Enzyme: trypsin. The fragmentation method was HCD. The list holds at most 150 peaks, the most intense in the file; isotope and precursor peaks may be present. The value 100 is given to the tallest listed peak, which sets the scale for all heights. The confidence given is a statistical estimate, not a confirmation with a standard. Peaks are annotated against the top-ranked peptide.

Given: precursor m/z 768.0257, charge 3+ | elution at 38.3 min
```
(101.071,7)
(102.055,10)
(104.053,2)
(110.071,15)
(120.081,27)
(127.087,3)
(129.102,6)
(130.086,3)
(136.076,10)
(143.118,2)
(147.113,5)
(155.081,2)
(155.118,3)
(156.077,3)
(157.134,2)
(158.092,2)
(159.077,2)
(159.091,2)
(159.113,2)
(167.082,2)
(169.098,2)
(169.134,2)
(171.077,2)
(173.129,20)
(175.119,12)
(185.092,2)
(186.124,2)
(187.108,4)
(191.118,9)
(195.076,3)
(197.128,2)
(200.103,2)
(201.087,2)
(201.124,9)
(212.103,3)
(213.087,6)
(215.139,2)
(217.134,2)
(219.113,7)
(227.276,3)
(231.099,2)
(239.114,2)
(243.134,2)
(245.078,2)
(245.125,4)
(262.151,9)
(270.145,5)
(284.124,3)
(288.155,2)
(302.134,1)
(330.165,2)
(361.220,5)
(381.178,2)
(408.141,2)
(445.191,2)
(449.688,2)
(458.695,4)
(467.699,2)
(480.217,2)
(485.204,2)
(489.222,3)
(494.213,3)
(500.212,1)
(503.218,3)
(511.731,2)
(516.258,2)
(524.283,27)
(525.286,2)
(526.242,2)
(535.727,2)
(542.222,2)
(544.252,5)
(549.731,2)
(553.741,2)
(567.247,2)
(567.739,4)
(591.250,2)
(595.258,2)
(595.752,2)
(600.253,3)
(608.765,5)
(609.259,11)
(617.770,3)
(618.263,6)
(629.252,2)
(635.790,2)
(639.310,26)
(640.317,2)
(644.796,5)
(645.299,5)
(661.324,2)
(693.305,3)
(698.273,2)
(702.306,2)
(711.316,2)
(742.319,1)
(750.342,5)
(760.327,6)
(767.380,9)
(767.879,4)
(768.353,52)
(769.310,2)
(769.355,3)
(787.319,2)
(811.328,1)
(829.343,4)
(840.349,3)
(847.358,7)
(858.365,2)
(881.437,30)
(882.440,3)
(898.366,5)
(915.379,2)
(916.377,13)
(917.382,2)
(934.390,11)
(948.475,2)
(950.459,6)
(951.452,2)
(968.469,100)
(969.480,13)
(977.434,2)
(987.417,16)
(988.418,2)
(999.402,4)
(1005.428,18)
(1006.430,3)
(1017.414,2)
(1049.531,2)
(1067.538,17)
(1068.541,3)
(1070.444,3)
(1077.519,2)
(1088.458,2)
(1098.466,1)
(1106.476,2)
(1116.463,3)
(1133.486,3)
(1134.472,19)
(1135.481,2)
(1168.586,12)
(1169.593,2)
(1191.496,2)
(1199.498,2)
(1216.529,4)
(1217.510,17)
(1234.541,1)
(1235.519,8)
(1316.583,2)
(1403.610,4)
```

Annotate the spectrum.
y1 175.119
y2 262.151
y3 361.220
y4 524.283
y5 639.310
y7 881.437
y8 968.469
y9 1067.538
y10 1168.586
b2 219.113
b5 544.252
b7 760.327
b8 847.358
b9 934.390
b9++ 467.699
b10 1005.428
b10++ 503.218
b11 1134.472
b11++ 567.739
b12 1235.519
b12++ 618.263
b14++ 711.316
y1-NH3 158.092
y2-NH3 245.125
y6-H2O 750.342
y8-H2O 950.459
y9-H2O 1049.531
b5-H2O 526.242
b7-H2O 742.319
b8-H2O 829.343
b9-H2O 916.377
b9-H2O++ 458.695
b10-H2O 987.417
b10-H2O++ 494.213
b11-H2O 1116.463
b12-H2O 1217.510
b12-H2O++ 609.259
b13-H2O 1316.583
b14-H2O 1403.610
b14-H2O++ 702.306
a2 191.118
a5 516.258
a10 977.434
a11 1106.476
int AS 159.077
int VS-CO 159.113
int VS-H2O 169.098
int TV-CO 173.129
int VS 187.108
int AQ[+0.9840] 201.087
int TV 201.124
int Q[+0.9840]T-H2O 213.087
int LE-CO 215.139
int Q[+0.9840]T 231.099
int TH 239.114
int LE 243.134
int ED 245.078
int TVS-H2O 270.145
int AQ[+0.9840]T-H2O 284.124
int TVS 288.155
int AQ[+0.9840]T 302.134
int Q[+0.9840]TV 330.165
int EDY 408.141
int SLED 445.191
Imm-E 102.055
Imm-H 110.071
Imm-F 120.081
Imm-Y 136.076
y4 13C 525.286
y5 13C 640.317
y7 13C 882.440
b9-H2O 13C 917.382
y8 13C 969.480
b10-H2O 13C 988.418
b10 13C 1006.430
y9 13C 1068.541
b11 13C 1135.481
y10 13C 1169.593

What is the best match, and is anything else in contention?
FASTHTDSSAQ[+0.9840]TVSLEDYVSR
Reliability: 95%

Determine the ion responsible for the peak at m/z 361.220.
At m/z 361.220 the ion is y3, which denotes the last 3 residues (VSR), charge 1+.

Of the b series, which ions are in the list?
b2, b5, b7, b8, b9, b10, b11, b12 and b14.

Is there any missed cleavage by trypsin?
None.